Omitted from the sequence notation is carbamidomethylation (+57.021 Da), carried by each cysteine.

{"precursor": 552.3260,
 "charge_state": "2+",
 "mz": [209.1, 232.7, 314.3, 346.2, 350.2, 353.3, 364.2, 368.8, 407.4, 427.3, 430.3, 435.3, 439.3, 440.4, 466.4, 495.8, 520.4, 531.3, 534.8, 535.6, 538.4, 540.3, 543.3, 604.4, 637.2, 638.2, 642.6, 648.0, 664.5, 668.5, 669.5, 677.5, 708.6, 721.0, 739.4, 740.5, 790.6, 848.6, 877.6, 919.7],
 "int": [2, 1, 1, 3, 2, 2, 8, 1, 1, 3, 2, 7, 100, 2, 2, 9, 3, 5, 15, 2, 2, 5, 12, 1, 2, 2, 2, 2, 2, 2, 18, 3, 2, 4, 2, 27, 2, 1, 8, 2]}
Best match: LLHAIELER[Label:13C(6)15N(4)]
Confidence: 99%
Not ruled out: none
Mods: a heavy SILAC label on R9
Explained intensity: 76%
Cleavages seen: 7 of 8
Species: Staphylococcus aureus
Residues the ladder does not order: I5-E6
Assignments:
439.3 → y7 2+
740.5 → y6
669.5 → y5
543.3 → precursor-H2O 2+
495.8 → y8 2+
877.6 → y7
364.2 → b3
435.3 → b4
427.3 → y3
346.2 → b3-H2O
520.4 → a5
677.5 → b6
919.7 → b8
538.4 → y4-H2O
790.6 → b7
314.3 → y2

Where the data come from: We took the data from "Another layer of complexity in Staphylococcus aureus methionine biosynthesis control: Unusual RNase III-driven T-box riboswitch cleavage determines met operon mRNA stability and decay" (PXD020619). The sample derives from Staphylococcus aureus subsp. aureus str. Newman. Experimental condition: strain: Newman; material: cells; medium: chemically defined medium without methionine; treatment: methionine addition after methionine deprivation; dose: 10 mM methionine. Peptides were generated by digestion with trypsin. Fragment masses are of low resolution, good to about 0.5 m/z.